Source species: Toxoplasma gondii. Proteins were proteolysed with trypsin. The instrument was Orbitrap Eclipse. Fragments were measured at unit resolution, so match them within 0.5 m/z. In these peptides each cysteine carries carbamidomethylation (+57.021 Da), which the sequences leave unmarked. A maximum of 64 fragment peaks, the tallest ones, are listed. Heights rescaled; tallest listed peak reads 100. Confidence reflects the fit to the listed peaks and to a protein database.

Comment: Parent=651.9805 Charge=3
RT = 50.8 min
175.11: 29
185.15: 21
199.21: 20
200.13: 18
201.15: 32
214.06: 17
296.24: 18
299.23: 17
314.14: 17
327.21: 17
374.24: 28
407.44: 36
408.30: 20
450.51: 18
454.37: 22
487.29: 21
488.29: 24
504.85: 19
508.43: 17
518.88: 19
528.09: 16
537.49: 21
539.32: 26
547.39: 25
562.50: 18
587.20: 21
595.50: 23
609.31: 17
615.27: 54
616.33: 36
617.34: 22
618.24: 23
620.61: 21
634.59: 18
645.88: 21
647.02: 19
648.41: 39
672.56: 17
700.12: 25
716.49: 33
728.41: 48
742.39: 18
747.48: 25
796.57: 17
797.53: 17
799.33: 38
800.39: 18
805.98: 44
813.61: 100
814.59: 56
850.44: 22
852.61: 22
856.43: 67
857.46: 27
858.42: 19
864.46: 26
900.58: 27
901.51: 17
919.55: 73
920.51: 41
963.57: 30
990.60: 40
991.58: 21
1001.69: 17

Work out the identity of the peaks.
175.11,y1
374.24,y3
487.29,y4
716.49,y6
813.61,y7
900.58,y8
1001.69,y9
728.41,b6
799.33,b7
856.43,b8
528.09,b10^2+
562.50,b11-H2O^2+
407.44,y7^2+ or b3
615.27,b5 or y5
800.39,b7 M+1
814.59,y7 M+1
857.46,b8 M+1
901.51,y8 M+1

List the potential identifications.
DCMHALAGPTSPTQLAQR [0.99]

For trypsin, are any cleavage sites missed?
There are none.

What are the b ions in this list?
b6, b7, b8 and b10.

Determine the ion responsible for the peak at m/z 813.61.
The ion y7 gives the peak at m/z 813.61; it corresponds to the last 7 residues (PTQLAQR), charge 1+.

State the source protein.
Uncharacterized protein (TGME49_227000, S8F125), residues 983 to 1000.